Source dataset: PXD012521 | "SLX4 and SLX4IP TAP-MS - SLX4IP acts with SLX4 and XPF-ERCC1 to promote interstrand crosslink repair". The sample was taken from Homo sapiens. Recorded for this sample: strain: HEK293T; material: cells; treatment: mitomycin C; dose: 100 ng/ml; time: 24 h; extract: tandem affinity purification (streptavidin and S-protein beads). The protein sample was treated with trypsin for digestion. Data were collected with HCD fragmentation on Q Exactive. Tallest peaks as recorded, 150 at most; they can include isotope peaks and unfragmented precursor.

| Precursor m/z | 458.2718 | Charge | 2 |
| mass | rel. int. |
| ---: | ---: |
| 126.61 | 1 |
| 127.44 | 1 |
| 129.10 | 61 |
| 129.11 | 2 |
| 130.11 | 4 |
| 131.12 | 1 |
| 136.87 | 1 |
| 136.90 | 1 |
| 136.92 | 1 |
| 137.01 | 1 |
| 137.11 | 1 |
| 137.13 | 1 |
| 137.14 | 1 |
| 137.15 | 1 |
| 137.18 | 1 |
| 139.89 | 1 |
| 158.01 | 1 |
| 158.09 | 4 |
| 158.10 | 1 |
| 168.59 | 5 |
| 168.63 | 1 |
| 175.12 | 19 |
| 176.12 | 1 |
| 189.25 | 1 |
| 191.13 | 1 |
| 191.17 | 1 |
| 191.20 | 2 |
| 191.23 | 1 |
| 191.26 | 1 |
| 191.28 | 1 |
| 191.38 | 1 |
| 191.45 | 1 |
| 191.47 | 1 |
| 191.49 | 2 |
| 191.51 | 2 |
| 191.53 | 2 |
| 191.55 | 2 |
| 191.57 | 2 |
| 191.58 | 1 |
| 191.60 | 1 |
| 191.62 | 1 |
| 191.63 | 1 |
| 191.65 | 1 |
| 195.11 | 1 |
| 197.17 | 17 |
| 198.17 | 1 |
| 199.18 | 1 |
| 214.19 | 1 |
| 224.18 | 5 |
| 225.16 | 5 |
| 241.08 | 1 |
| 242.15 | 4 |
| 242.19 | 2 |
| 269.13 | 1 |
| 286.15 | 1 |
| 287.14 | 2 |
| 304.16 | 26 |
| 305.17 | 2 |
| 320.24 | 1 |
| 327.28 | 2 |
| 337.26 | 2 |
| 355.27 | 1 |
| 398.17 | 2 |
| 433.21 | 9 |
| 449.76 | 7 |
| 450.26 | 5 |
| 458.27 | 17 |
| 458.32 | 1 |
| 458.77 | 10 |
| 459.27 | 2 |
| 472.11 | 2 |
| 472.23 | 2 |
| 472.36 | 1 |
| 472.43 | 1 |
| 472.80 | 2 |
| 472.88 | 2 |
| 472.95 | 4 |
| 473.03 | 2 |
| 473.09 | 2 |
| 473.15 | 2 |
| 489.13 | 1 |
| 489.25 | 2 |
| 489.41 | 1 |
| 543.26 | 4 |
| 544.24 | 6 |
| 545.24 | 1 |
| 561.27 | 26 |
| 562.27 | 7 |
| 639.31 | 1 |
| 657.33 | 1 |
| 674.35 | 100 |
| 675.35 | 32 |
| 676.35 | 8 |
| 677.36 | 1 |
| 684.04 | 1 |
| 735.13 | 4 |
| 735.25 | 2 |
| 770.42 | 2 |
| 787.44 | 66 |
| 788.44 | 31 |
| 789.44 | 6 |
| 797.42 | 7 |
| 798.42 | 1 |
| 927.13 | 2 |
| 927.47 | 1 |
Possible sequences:
#1 KLLQEER, probability 0.90
Molecular formula: C39H70N12O13
Backbone bonds with an ion: 6 of 6
Neutral mass: 914.529 Da
Order taken from the database: none
Matched peaks: y1 +R 175.12, y2 +E 304.16, y3 +E 433.21, y4 +Q 561.27, y5 +L 674.35, y6 +L 787.44, b2 +KL 242.19, b3 +L 355.27, y1-NH3 158.09, y2-H2O 286.15, y2-NH3 287.14, y4-H2O 543.26, y4-NH3 544.24, y5-NH3 657.33, b2-H2O 224.18, b2-NH3 225.16, b3-H2O 337.26, a2 214.19, a3 327.28, parent-NH3²⁺ 449.76, parent²⁺ 458.27, int(LQ) 242.15, Imm-R 129.11, y1 isotope 176.12, y2 isotope 305.17, parent-NH3²⁺ isotope 450.26, parent²⁺ isotope 458.77, parent²⁺ 2nd isotope 459.27, y4 isotope 562.27, y5 isotope 675.35, y6 isotope 788.44, y6 2nd isotope 789.44